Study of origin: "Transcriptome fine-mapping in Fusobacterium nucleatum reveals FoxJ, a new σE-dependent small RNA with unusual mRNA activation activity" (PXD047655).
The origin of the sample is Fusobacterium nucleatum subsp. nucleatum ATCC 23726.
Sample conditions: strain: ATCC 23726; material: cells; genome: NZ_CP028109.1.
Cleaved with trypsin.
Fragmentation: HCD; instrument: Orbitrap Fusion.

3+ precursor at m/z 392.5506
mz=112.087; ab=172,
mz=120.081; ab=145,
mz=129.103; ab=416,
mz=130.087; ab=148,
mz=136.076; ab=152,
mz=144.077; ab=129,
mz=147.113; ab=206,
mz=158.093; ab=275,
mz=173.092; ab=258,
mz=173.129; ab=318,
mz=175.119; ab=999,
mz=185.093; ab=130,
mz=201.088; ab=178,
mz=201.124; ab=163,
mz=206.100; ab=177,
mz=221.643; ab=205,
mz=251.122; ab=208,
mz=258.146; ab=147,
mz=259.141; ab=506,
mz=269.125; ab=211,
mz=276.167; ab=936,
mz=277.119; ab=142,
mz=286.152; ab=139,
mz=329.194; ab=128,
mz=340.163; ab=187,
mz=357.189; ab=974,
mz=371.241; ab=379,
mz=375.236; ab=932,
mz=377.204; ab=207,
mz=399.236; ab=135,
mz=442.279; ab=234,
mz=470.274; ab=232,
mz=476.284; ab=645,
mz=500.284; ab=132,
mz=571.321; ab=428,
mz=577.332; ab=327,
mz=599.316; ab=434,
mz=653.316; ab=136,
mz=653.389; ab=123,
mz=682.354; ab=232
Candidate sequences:
* AERIETTVTR (confidence 0.99)
Calculated monoisotopic mass: 1174.6306 Da | Error: -0.5 ppm | Share of listed intensity explained: 73% | Bonds covered: 8 of 9 | From protein: Large ribosomal subunit protein bL17 (rplQ, Q8RE45) | Species: Fusobacterium nucleatum | Neutral mass: 1174.630 Da | Order taken from the database: A1-E2
Peak labels:
mz=112.087; ab=172; label=imm R-NH3,
mz=120.081; ab=145; label=none,
mz=129.103; ab=416; label=none,
mz=130.087; ab=148; label=none,
mz=136.076; ab=152; label=none,
mz=144.077; ab=129; label=none,
mz=147.113; ab=206; label=none,
mz=158.093; ab=275; label=y1-NH3,
mz=173.092; ab=258; label=a2,
mz=173.129; ab=318; label=internal TV-CO,
mz=175.119; ab=999; label=y1,
mz=185.093; ab=130; label=none,
mz=201.088; ab=178; label=b2,
mz=201.124; ab=163; label=internal TV,
mz=206.100; ab=177; label=none,
mz=221.643; ab=205; label=none,
mz=251.122; ab=208; label=none,
mz=258.146; ab=147; label=none,
mz=259.141; ab=506; label=y2-NH3,
mz=269.125; ab=211; label=none,
mz=276.167; ab=936; label=y2,
mz=277.119; ab=142; label=none,
mz=286.152; ab=139; label=internal ER,
mz=329.194; ab=128; label=a3,
mz=340.163; ab=187; label=b3-NH3,
mz=357.189; ab=974; label=b3,
mz=371.241; ab=379; label=none,
mz=375.236; ab=932; label=y3,
mz=377.204; ab=207; label=none,
mz=399.236; ab=135; label=internal ERI,
mz=442.279; ab=234; label=a4,
mz=470.274; ab=232; label=b4,
mz=476.284; ab=645; label=y4,
mz=500.284; ab=132; label=internal RIET,
mz=571.321; ab=428; label=a5,
mz=577.332; ab=327; label=y5,
mz=599.316; ab=434; label=b5,
mz=653.316; ab=136; label=none,
mz=653.389; ab=123; label=none,
mz=682.354; ab=232; label=b6-H2O